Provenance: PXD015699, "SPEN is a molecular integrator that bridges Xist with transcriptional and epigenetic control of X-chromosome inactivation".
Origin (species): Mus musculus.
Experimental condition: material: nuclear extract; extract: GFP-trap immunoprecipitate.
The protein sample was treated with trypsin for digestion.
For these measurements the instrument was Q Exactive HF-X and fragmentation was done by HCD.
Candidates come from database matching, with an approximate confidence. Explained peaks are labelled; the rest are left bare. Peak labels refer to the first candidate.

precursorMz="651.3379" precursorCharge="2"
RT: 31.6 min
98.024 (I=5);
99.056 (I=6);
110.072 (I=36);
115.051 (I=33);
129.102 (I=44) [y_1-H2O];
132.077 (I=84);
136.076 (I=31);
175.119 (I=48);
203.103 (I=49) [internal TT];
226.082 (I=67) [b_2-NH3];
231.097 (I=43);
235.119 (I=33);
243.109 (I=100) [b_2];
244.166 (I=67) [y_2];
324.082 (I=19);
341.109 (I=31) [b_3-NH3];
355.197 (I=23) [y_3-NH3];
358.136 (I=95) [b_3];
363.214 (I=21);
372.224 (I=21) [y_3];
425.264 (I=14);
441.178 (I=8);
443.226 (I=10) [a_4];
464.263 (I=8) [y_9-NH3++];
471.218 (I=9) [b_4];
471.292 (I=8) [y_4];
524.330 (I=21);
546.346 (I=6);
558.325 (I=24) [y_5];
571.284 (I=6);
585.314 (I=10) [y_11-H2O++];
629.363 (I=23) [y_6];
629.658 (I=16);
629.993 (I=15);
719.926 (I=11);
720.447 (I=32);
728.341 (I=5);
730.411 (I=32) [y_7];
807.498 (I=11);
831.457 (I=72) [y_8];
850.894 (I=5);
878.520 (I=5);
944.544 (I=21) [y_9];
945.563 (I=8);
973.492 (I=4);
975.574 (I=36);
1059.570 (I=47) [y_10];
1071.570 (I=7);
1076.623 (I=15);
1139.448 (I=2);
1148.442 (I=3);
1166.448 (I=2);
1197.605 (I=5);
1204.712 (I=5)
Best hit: NQDITTASVQPK (99%)
Modifications: none
Calculated monoisotopic mass: 1300.6623 Da
Mass error: -0.8 ppm
Share of listed intensity explained: 56%
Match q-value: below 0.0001
Protein's organism: Mus musculus
Order not fixed by the main ion series: N1-Q2, P11-K12